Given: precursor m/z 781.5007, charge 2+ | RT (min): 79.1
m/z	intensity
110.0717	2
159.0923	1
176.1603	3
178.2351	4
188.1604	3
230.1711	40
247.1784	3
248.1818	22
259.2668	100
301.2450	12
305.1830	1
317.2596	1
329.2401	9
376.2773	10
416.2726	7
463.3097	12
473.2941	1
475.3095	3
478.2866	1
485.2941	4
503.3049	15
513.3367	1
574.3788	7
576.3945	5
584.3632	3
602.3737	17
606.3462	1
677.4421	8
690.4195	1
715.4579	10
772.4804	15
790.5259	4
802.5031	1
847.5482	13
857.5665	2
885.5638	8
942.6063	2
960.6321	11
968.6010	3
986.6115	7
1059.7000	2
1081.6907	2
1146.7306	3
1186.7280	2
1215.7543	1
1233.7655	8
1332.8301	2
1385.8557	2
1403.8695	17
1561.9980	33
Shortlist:
* [TMT6plex]-VSSVLGLTISK[TMT6plex]	secure
Formula: C65[13C]8H130N14[15N]2O20
Mass error: +0.8 ppm
Bonds covered: 10 of 10
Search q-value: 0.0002
From protein: Phenylalanine--tRNA ligase beta subunit (pheT, P17922)
Observed mass: 1560.987 Da
Order taken from the database: none
Peaks accounted for: whole tag (230.1711), precursor (1561.9980), b4 (602.3737), b6 (772.4804), b3 (503.3049), y6 (847.5482), y2 (463.3097), a1 (301.2450), y7 (960.6321), y1 (376.2773), b5 (715.4579), b1 (329.2401), y4 (677.4421), b7 (885.5638), y10 (1233.7655), a4 (574.3788), b2 (416.2726), b8 (986.6115), y3 (576.3945), y5 (790.5259), b3-H2O (485.2941), a3 (475.3095), b4-H2O (584.3632), y9 (1146.7306), b8-H2O (968.6010), a7 (857.5665), b9-H2O (1081.6907), b10 (1186.7280), y8 (1059.7000), y10-H2O (1215.7543)

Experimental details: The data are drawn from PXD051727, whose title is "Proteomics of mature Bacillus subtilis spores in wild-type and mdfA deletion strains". The specimen is from Bacillus subtilis PY79. Spores lysed in 8 M urea, reduced with TCEP, alkylated with chloroacetamide, digested with LysC and trypsin, C18 desalted, TMT10plex labelled, high-pH reversed-phase fractionated into 8 fractions; nano-UPLC C18 with Orbitrap Fusion Lumos HCD data-dependent acquisition. Recorded for this sample: strain: PY79; material: mature spores; extract: high pH reversed-phase peptide fraction; fraction: 8. Digestion protease: trypsin.